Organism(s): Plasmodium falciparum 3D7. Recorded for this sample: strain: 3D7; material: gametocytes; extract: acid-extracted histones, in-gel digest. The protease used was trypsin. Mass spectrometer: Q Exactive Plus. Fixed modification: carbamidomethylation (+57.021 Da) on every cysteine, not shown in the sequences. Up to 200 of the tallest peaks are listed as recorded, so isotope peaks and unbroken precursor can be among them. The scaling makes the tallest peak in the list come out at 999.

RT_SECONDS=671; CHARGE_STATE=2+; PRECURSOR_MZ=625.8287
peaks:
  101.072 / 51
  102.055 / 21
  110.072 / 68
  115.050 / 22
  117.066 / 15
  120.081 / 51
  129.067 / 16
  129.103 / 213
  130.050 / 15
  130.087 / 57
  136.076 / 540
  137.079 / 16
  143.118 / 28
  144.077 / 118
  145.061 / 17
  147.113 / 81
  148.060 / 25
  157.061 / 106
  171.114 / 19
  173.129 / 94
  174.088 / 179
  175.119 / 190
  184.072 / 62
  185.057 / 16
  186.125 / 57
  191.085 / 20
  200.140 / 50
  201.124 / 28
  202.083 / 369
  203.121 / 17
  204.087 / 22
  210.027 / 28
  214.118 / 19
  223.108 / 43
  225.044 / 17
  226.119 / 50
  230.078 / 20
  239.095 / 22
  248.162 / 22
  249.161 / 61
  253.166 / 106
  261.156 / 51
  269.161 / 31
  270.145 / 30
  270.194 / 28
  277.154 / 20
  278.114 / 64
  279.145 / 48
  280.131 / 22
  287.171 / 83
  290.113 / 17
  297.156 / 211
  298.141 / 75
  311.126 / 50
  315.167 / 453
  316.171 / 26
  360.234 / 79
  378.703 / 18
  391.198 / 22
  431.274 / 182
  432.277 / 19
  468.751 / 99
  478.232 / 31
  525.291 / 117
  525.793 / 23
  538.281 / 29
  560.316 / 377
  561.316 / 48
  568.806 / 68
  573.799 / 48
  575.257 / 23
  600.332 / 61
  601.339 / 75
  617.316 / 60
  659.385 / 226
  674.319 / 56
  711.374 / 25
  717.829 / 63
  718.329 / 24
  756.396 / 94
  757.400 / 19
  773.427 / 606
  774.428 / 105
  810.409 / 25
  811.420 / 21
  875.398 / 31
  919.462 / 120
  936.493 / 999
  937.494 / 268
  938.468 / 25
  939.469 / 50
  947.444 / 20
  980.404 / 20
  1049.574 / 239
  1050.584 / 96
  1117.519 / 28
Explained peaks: y_1 +R 175.119; y_3 +GK 360.234; y_4 +A 431.274; y_5 +E 560.316; y_6 +V 659.385; y_7 +N 773.427; y_8 +Y 936.493; y_8++ 468.751; y_9 +L 1049.574; y_9++ 525.291; y_10++ +S 568.806; b_2 +NS 202.083; b_3 +L 315.167; b_4 +Y 478.232; y_7-NH3 756.396; y_7-NH3++ 378.703; y_8-NH3 919.462; b_2-H2O 184.072; b_2-NH3 185.057; b_3-H2O 297.156; b_3-NH3 298.141; b_6-NH3 674.319; a_2 174.088; a_3 287.171; precursor-NH3++ 617.316; int(AG-CO) 101.072; int(AG) 129.067; int(SL-CO) 173.129; int(GK) 186.125; int(SL) 201.124; int(NV) 214.118; int(LY-CO) 249.161; int(LY) 277.154; int(YN) 278.114; int(LYN) 391.198; E immonium 102.055; Y immonium 136.076; Y immonium 13C 137.079; b_3 13C 316.171; y_4 13C 432.277; y_9++ 13C 525.793; y_5 13C 561.316; y_7-NH3 13C 757.400; y_7 13C 774.428; y_8 13C 937.494; y_9 13C 1050.584
Sequence: NSLYNVEAGKR (secure)
Modified residues: none; Intensity explained: 76%; Backbone bonds with an ion: 9 of 10; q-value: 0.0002; From protein: Prohibitin (PF3D7_1014700, Q8IJP8); Residues: 59-69; Organism: Plasmodium falciparum